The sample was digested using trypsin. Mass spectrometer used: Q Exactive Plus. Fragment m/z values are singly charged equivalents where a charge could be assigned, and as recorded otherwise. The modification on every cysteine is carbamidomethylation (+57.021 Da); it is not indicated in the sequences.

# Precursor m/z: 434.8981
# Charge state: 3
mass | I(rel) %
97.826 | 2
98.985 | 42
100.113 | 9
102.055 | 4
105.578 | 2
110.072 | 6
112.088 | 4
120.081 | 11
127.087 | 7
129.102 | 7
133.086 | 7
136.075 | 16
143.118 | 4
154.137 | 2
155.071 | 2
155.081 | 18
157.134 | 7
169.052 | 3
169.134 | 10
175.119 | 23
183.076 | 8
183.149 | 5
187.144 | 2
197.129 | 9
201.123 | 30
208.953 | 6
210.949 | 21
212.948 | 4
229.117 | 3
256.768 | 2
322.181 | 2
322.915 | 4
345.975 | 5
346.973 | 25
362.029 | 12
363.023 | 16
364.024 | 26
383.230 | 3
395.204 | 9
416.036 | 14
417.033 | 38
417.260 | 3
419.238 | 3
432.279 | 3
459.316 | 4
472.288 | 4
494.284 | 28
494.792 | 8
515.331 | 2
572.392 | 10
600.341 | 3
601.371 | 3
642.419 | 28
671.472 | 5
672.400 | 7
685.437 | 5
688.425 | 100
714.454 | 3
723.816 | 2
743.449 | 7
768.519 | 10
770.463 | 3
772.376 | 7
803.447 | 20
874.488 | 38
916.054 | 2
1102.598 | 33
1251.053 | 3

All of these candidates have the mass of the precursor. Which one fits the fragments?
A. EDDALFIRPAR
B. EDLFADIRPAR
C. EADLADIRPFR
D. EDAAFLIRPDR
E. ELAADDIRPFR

Candidate C, EADLADIRPFR. Counting the matched b and y ions gives 2 for A, 1 for B, 8 for C, 2 for D and 5 for E.

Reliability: 99%
Fragment assignments: y1 175.12 | y2 322.18 | y3 419.24 | y5 688.43 | y6 803.45 | y7 874.49 | y8^2 494.28 | y9 1102.60 | b2-H2O 183.08 | a1 102.06 | immonium R-NH3 112.09 | immonium F 120.08